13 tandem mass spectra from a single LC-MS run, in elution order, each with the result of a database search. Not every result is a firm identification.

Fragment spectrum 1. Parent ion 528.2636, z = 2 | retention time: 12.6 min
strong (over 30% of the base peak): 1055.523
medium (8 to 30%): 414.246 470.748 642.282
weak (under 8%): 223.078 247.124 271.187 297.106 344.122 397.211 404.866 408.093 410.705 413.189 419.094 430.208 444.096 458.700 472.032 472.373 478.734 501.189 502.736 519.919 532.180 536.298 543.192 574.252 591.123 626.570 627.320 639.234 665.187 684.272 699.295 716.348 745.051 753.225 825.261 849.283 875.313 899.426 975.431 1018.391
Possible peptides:
#1 DGTRPDPAAR	0.35
Ions assigned: 414.246 = y4+, 470.748 = y9++, 430.208 = b4+, 642.282 = b6+, 1055.523 = p+

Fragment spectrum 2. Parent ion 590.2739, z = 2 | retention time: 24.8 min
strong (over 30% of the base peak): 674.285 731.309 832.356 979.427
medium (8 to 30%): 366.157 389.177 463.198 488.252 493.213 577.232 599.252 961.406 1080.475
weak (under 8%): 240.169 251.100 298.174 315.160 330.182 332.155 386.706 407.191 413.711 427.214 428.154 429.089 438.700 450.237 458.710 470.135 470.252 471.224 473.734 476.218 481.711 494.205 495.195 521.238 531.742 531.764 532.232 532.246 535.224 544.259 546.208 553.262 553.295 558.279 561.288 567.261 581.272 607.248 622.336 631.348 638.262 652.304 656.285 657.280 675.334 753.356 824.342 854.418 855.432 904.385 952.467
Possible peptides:
#1 VTFTGPGGHSYG	0.99
Ions assigned: 463.198 = y4+, 577.232 = y6+, 674.285 = y7+, 731.309 = y8+, 366.157 = y8++, 832.356 = y9+, 979.427 = y10+, 1080.475 = y11+, 854.418 = b9+, 471.224 = b10++, 656.285 = y7-H2O+, 961.406 = y10-H2O+, 531.742 = y11-H2O++, 330.182 = b3-H2O+, 488.252 = b5-H2O+, 581.272 = p-H2O++, 251.100 = int(SY), 407.191 = int(TFTG), 599.252 = int(PGGHSY), 532.246 = y11-H2O++ isotope

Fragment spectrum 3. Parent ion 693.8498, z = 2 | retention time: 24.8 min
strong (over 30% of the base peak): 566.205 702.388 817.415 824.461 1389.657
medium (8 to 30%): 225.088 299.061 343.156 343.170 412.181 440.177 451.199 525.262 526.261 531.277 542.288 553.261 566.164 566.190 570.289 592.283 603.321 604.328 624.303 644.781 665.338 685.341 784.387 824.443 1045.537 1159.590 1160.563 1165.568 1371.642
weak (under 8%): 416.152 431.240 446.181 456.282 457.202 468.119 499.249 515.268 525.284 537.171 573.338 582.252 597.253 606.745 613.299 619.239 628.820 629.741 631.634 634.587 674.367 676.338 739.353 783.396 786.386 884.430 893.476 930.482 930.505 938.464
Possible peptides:
#1 AGVDNIDVATANAR	0.99
Ions assigned: 431.240 = y4+, 603.321 = y6+, 702.388 = y7+, 817.415 = y8+, 930.505 = y9+, 1159.590 = y11+, 343.156 = b4+, 457.202 = b5+, 570.289 = b6+, 784.387 = b8+, 343.170 = y3-NH3+, 440.177 = b5-NH3+, 553.261 = b6-NH3+, 938.464 = b10-H2O+, 685.341 = p-NH3++

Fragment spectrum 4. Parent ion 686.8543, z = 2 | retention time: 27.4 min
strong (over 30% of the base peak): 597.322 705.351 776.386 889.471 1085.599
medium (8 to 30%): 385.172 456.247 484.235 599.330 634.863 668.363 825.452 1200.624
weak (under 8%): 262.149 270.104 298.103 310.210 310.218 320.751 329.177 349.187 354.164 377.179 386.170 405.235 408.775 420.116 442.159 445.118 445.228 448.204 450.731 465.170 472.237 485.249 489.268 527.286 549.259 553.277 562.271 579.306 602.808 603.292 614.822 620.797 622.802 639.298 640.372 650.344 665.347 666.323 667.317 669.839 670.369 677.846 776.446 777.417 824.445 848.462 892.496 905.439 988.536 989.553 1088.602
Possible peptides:
#1 ATDPVIAGVTADSR	0.99
Ions assigned: 262.149 = y2+, 377.179 = y3+, 549.259 = y5+, 705.351 = y7+, 776.386 = y8+, 889.471 = y9+, 988.536 = y10+, 1085.599 = y11+, 1200.624 = y12+, 385.172 = b4+, 484.235 = b5+, 597.322 = b6+, 668.363 = b7+, 824.445 = b9+, 270.104 = b3-H2O+, 579.306 = b6-H2O+, 650.344 = b7-H2O+, 456.247 = a5+, 677.846 = p-H2O++, 310.210 = int(PVI)

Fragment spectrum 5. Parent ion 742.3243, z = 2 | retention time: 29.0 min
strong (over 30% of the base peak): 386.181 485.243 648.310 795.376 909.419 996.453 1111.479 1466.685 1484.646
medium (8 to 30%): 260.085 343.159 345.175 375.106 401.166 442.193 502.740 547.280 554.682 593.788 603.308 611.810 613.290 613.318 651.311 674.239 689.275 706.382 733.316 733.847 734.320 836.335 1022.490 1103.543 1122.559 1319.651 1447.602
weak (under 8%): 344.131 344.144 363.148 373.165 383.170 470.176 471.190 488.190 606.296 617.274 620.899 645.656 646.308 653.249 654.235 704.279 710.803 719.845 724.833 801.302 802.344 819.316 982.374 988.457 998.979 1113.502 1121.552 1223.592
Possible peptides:
#1 SGDLDSNFYVNN[Ammonia-loss]R	0.35
#2 SGDLDSNFYVN[Ammonia-loss]NR	0.35
Ions assigned (first sequence): 386.181 = y3+, 485.243 = y4+, 648.310 = y5+, 795.376 = y6+, 909.419 = y7+, 996.453 = y8+, 1111.479 = y9+, 260.085 = b3+, 373.165 = b4+, 488.190 = b5+, 689.275 = b7+, 836.335 = b8+, 819.316 = b8-NH3+, 982.374 = b9-NH3+, 345.175 = a4+, 733.316 = p-H2O++, 344.144 = int(DLD), 401.166 = int(GDLD)

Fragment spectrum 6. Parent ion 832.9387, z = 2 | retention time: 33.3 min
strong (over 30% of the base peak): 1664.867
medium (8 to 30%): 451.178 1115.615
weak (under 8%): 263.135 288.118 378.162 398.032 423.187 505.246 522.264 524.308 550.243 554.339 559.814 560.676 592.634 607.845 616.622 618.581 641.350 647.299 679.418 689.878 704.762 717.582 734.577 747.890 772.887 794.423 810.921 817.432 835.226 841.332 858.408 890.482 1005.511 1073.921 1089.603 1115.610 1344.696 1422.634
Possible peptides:
#1 TADYVPKPALATFDR	0.70
Ions assigned: 890.482 = y8+, 1115.615 = y10+, 607.845 = y11++, 288.118 = b3+, 451.178 = b4+, 550.243 = b5+, 647.299 = b6+, 423.187 = a4+

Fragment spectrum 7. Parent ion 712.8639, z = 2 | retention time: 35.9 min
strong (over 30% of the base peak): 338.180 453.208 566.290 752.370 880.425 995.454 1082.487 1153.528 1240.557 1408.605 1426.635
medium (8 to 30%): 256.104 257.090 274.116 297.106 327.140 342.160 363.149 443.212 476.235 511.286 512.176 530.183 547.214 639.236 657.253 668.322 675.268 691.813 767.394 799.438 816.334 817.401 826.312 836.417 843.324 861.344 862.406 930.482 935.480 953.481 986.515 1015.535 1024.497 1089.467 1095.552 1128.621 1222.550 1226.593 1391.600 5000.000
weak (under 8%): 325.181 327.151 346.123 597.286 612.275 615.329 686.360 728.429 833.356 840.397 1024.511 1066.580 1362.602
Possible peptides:
#1 VVMAGKPFGQIYD	0.85
Ions assigned: 297.106 = y2+, 1024.511 = y9+, 1095.552 = y10+, 1226.593 = y11+, 1015.535 = b10+, 1128.621 = b11+

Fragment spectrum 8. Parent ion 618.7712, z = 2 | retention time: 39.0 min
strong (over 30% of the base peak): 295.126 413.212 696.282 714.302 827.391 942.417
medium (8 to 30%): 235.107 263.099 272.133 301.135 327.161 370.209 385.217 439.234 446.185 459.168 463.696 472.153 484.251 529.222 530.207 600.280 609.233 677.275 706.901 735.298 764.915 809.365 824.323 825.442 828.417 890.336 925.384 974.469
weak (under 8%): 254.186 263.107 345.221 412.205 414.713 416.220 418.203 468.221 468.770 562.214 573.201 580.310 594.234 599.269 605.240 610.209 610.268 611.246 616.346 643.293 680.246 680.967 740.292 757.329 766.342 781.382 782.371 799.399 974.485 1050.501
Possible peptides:
#1 NANIADDIDFE	0.99
Ions assigned: 295.126 = y2+, 824.323 = y7+, 413.212 = b4+, 484.251 = b5+, 599.269 = b6+, 714.302 = b7+, 827.391 = b8+, 942.417 = b9+, 696.282 = b7-H2O+, 809.365 = b8-H2O+, 925.384 = b9-NH3+, 272.133 = a3+, 385.217 = a4+, 610.268 = p-NH3++, 235.107 = int(DF-CO), 263.099 = int(DF), 370.209 = int(ANIA), 459.168 = int(DDID)

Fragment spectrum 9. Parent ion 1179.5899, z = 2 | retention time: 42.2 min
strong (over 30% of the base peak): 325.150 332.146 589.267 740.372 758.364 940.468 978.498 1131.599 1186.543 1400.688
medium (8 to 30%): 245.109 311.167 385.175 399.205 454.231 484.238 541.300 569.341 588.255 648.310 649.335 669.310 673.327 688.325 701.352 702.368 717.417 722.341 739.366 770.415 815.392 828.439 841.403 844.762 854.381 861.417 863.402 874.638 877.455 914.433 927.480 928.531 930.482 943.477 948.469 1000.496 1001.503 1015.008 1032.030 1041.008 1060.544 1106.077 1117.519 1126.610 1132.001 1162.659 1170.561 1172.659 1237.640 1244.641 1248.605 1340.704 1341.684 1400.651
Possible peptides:
#1 VSTQDGVATVTLADPTTLNAASPE	0.90
Ions assigned: 245.109 = y2+, 332.146 = y3+, 701.352 = y7+, 1000.496 = y10+, 1186.543 = y12+, 1400.688 = y14+, 588.255 = b6+, 758.364 = b8+, 385.175 = y4-H2O+, 669.310 = b7-H2O+, 740.372 = b8-H2O+, 841.403 = b9-H2O+, 940.468 = b10-H2O+, 1170.561 = p-H2O++, 1001.503 = y10+ isotope

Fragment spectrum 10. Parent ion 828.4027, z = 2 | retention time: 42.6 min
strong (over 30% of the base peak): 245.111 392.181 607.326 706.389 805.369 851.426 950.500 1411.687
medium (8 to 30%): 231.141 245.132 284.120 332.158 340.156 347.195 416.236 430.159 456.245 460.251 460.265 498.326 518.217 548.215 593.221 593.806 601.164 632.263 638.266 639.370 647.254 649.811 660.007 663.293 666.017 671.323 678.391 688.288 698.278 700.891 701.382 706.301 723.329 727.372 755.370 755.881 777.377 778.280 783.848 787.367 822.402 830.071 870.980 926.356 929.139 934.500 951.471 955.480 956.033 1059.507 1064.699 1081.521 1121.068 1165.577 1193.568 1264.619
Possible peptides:
#1 AGADDYLVKPYAFPE	0.99
Ions assigned: 245.111 = y2+, 392.181 = y3+, 723.329 = y6+, 851.426 = y7+, 950.500 = y8+, 430.159 = b5+, 593.221 = b6+, 706.301 = b7+, 805.369 = b8+, 1193.568 = b11+, 1264.619 = b12+, 1411.687 = b13+, 755.370 = y13-H2O++, 688.288 = b7-H2O+, 787.367 = b8-H2O+, 777.377 = a8+, 332.158 = int(PYA), 460.251 = int(KPYA)

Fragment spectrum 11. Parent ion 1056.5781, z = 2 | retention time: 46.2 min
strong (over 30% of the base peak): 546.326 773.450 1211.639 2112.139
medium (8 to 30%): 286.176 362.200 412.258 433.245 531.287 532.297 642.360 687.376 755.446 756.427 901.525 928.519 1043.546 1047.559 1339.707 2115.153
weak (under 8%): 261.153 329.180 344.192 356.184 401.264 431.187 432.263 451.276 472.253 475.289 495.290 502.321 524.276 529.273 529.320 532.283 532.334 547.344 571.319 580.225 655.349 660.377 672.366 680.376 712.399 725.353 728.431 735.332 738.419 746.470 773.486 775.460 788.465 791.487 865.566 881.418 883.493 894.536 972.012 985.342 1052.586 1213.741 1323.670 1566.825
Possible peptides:
#1 FITIANIQPADGGAVIAAGNAK	0.90
Ions assigned: 531.287 = y6+, 928.519 = y11+, 1043.546 = y12+, 1211.639 = y14+, 1339.707 = y15+, 1566.825 = y17+, 475.289 = b4+, 546.326 = b5+, 660.377 = b6+, 773.450 = b7+, 901.525 = b8+, 344.192 = b3-H2O+, 642.360 = b6-H2O+, 755.446 = b7-H2O+, 756.427 = b7-NH3+, 883.493 = b8-H2O+, 1052.586 = b10-NH3+, 1047.559 = p-H2O++, 2112.139 = p+, 286.176 = int(TIA)

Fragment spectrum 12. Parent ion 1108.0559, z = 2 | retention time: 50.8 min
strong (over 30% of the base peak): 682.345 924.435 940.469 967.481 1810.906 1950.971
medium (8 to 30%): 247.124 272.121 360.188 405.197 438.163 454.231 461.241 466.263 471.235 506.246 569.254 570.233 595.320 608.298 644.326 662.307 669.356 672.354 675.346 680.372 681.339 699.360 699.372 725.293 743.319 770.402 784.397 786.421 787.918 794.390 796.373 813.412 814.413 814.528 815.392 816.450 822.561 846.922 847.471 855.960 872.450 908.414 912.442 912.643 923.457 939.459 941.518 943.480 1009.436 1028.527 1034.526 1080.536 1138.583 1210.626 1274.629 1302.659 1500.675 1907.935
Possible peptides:
#1 GDVLSNINGAPVTSVADVTSAVE	0.90
Ions assigned: 247.124 = y2+, 405.197 = y4+, 506.246 = y5+, 1274.629 = y13+, 272.121 = b3+, 699.372 = b7+, 813.412 = b8+, 1810.906 = b19+, 872.450 = y9-H2O+, 454.231 = b5-H2O+, 569.254 = b6-NH3+, 682.345 = b7-NH3+, 796.373 = b8-NH3+, 923.457 = b10-H2O+, 924.435 = b10-NH3+, 1950.971 = b21-H2O+

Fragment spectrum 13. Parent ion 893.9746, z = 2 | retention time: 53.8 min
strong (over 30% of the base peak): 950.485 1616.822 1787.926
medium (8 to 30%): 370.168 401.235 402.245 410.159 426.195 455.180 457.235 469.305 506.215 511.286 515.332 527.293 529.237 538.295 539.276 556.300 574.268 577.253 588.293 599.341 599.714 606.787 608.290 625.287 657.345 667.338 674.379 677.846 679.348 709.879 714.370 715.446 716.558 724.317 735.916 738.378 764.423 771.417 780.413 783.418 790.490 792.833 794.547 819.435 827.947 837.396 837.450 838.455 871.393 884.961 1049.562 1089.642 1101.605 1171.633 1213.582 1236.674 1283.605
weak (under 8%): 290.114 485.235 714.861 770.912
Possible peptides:
#1 AVGPDGQLVPDAVHALLD	0.85
Ions assigned: 950.485 = y9+, 1049.562 = y10+, 674.379 = y13++, 780.413 = y15++, 1616.822 = y16+, 625.287 = b7+, 738.378 = b8+, 837.450 = b9+, 714.370 = b15++, 770.912 = b16++, 819.435 = b9-H2O+, 884.961 = p-H2O++

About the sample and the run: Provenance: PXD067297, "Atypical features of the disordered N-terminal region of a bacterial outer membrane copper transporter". Source species: Caulobacter vibrioides NA1000. Conditions of this sample: strain: NA1000; medium: PYE. Digestion was done with trypsin. Instrument of acquisition: timsTOF Pro.